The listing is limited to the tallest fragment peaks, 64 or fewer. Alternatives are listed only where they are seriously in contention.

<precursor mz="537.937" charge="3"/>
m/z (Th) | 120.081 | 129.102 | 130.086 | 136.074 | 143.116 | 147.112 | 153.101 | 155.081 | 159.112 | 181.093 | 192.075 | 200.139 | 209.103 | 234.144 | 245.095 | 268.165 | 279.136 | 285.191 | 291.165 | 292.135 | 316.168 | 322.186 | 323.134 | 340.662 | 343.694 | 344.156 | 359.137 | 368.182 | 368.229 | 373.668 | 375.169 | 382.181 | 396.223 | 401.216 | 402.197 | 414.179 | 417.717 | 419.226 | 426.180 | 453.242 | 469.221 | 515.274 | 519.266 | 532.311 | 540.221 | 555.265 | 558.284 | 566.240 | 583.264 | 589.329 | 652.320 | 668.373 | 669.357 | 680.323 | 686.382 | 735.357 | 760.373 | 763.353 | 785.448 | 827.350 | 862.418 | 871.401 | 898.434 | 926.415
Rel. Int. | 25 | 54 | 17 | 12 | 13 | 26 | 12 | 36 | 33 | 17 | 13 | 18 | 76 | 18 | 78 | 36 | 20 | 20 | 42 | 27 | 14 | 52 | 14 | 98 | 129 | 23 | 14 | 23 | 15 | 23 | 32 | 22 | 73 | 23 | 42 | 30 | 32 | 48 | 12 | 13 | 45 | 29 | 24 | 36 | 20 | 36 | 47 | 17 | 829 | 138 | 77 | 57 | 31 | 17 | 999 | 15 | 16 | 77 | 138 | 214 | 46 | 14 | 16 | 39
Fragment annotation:
  129.102 y(1)-H2O
  130.086 y(1)-NH3
  147.112 y(1)
  155.081 internal PG
  209.103 b(2)
  234.144 y(2)
  245.095 internal PM(ox)
  268.165 internal PGL
  291.165 y(3)
  292.135 b(5)^2+
  322.186 b(3)
  340.662 b(6)^2+
  343.694 y(7)^2+
  359.137 internal M(ox)NP
  375.169 internal IM(ox)N
  396.223 internal PGLQ
  401.216 y(4)-H2O
  402.197 y(4)-NH3
  414.179 b(7)^2+
  419.226 y(4)
  453.242 internal PGLQG
  469.221 b(4)
  515.274 y(10)^2+
  519.266 b(5)-CH4SO
  532.311 y(5)
  566.240 b(5)-NH3
  583.264 b(5)
  589.329 y(6)
  652.320 b(12)-H2O^2+
  668.373 y(7)-H2O
  669.357 y(7)-NH3
  680.323 b(6)
  686.382 y(7)
  763.353 b(7)-CH4SO
  785.448 y(8)
  827.350 b(7)
  862.418 b(8)-CH4SO
  926.415 b(8)
Sequence: AHIM(ox)NPM(ox)VPGLQGSK - 0.99
Mods: oxidation on M4 and oxidation on M7 | Theoretical neutral mass: 1610.7909 Da | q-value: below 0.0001 | From protein: Tyrosine--tRNA ligase (SMACR_05150, A0A8S8ZM13) | Position in protein: 227-241 | Taxon: Sordaria macrospora | Precursor neutral mass: 1610.789 Da | Order not shown by the fragments: A1-H2

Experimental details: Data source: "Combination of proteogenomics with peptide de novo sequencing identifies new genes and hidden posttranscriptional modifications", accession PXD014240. Species: Sordaria macrospora. Experimental condition: strain: R19027 (wild type); genotype: wild type; genome: PRJNA391581; material: mycelium; time: 7 days; medium: BMM liquid medium; method: trypsin digestion, pH 8. The proteins had been digested by trypsin.